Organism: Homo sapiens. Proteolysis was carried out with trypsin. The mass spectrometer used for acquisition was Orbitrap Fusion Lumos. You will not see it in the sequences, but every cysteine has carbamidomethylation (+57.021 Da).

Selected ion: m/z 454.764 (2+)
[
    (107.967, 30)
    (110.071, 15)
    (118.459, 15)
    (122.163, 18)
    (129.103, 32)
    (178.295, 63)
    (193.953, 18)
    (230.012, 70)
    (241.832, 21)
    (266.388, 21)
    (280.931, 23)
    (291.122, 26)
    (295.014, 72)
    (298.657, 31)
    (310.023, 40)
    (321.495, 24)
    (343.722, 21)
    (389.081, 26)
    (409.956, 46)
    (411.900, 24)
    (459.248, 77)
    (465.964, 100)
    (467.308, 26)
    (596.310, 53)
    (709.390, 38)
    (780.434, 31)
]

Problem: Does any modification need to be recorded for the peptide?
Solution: The answer is no.

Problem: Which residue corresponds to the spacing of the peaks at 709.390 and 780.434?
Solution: Difference 71.044, in line with alanine (A) (residue mass 71.037).

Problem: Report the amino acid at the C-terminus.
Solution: Arginine, R.

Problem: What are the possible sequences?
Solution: KALHHFR 98%

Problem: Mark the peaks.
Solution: 459.248 [y3]; 596.310 [y4]; 298.657 [y4++]; 709.390 [y5]; 780.434 [y6]; 110.071 [Imm-H]

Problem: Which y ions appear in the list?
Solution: y3, y4, y5 and y6.

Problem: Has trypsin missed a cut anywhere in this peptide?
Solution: Missed cleavages: 1; C-terminal to K1.